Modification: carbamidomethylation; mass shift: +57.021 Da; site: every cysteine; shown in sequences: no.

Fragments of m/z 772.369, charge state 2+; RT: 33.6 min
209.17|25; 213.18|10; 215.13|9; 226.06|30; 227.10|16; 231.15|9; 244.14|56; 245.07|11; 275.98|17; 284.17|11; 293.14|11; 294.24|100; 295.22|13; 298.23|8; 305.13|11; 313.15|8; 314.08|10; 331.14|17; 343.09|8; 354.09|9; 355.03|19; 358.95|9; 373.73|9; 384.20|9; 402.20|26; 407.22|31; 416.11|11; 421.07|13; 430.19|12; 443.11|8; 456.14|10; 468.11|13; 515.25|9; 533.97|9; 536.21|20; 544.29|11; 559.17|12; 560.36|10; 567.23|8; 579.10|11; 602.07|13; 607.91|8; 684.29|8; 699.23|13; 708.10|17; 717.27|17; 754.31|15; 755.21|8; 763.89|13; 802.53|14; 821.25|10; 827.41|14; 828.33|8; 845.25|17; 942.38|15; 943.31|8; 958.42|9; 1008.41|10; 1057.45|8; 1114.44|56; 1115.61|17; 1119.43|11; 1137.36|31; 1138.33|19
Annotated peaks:
y2 294.24
y3 407.22
y4 536.21
y6 827.41
y7 942.38
y8 1057.45
y9 1114.44
b2 244.14
b3 331.14
b4 430.19
b7 717.27
b8 845.25
b9 1008.41
b10 1137.36
b2-H2O 226.06
b3-H2O 313.15
b3-NH3 314.08
b10-H2O 1119.43
a4 402.20
y7+i 943.31
y9+i 1115.61
b10+i 1138.33
Possible identities:
#1 KDSVGDDQYEIFK | 0.99
Elemental formula: C68H102N16O25; Bonds covered: 10 of 12; Protein match: Lysine--tRNA ligase (lysS, P37477); Protein positions: 98-110; Measured neutral mass: 1542.723 Da; Order not fixed by the main ion series: K1-D2, F12-K13

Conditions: The sample material stems from Bacillus subtilis subsp. subtilis NCIB 3610 = ATCC 6051 = DSM 10. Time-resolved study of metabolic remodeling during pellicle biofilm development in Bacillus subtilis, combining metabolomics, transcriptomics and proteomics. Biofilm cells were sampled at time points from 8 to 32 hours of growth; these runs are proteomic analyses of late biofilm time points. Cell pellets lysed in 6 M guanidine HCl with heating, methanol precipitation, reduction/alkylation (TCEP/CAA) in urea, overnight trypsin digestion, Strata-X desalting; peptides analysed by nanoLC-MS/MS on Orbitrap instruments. Sample conditions: strain: NCIB 3610; material: pellicle biofilm cells; time: 32 h. Protease: trypsin. Fragmentation mode: HCD. Fragment m/z values are accurate only to about 0.5.